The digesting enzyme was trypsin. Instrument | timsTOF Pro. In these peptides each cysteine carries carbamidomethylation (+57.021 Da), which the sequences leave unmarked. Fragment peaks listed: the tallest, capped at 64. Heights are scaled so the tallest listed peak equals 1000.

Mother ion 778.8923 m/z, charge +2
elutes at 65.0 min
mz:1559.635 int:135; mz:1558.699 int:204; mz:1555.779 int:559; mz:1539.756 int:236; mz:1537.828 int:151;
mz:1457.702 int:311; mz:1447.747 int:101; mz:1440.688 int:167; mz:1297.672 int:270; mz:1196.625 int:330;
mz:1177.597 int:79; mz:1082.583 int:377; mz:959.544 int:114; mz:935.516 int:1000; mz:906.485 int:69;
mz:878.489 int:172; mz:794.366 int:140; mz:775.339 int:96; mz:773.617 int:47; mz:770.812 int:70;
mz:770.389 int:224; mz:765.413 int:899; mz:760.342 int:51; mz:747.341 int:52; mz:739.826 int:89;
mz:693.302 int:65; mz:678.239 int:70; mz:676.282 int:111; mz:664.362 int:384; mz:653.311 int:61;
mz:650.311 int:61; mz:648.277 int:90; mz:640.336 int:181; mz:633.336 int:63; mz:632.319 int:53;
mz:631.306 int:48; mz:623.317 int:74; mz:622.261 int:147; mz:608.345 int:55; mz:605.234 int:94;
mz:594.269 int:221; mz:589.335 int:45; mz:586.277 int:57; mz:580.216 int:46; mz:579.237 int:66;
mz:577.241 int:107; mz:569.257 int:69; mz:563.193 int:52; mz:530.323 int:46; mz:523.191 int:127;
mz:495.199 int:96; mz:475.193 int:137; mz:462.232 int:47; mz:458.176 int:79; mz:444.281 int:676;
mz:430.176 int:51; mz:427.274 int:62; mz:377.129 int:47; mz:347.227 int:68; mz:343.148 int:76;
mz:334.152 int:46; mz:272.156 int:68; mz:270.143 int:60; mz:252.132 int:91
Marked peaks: 935.516 [y9]; 765.413 [y7]; 444.281 [y4]; 664.362 [y6]; 1082.583 [y10]; 1196.625 [y11]; 1457.702 [y13]; 1297.672 [y12]; 594.269 [a5]; 640.336 [y12-H2O^2+]; 878.489 [y8]; 1440.688 [y13-NH3]; 622.261 [b5]; 475.193 [b4]; 523.191 [CTNF internal]; 775.339 [b7-NH3]; 605.234 [b5-NH3]; 347.227 [y3]; 589.335 [y5-H2O]
Sequence: VCTNFGITGYPSLK (firm)
Modifications: only the fixed ones; Molecular formula: C70H109N17O21S; Intensity explained: 57%; Neutral mass: 1555.770 Da